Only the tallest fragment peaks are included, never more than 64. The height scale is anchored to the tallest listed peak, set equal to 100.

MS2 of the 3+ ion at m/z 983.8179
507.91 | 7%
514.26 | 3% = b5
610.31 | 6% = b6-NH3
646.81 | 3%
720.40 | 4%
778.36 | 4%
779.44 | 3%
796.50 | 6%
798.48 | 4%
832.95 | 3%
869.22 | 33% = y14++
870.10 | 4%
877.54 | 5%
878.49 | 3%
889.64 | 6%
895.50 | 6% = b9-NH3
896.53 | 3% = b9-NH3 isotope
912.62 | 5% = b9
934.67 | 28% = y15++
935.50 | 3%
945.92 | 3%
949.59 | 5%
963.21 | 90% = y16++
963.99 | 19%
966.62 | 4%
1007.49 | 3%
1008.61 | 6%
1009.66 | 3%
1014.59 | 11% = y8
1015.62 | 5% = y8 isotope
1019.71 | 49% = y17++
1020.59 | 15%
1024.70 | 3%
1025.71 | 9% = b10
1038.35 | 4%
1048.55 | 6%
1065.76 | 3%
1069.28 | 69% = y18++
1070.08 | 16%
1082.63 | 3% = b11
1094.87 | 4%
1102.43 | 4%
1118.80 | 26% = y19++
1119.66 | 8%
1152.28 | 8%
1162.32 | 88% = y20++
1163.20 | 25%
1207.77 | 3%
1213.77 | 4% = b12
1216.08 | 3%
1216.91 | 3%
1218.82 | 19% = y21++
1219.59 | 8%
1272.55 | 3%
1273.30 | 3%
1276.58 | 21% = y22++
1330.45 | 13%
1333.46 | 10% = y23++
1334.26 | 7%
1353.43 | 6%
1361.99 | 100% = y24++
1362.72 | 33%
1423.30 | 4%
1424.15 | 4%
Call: NIGNDISVVIGMPSLFYDPENVDERR
Probability correct: 99%
Modified residues: none
Backbone bonds with an ion: 12 of 25
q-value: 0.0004
Order not shown by the fragments: N1-I2, P13-D18, P19-R26

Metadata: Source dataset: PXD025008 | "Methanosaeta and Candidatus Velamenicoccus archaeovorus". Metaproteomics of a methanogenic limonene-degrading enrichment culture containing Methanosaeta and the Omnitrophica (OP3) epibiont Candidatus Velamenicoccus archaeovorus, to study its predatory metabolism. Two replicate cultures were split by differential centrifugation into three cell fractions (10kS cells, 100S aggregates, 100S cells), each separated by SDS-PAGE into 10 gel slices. Sample conditions: run type: fraction series; organism: Methanosaeta and Candidatus Velamenicoccus archaeovorus (enrichment culture); material: cells; medium: methanogenic medium with limonene as carbon source; fraction: gel slice 10. Protease used: trypsin. Measured on LTQ Orbitrap Velos (CID). Fragment m/z values are accurate only to about 0.5.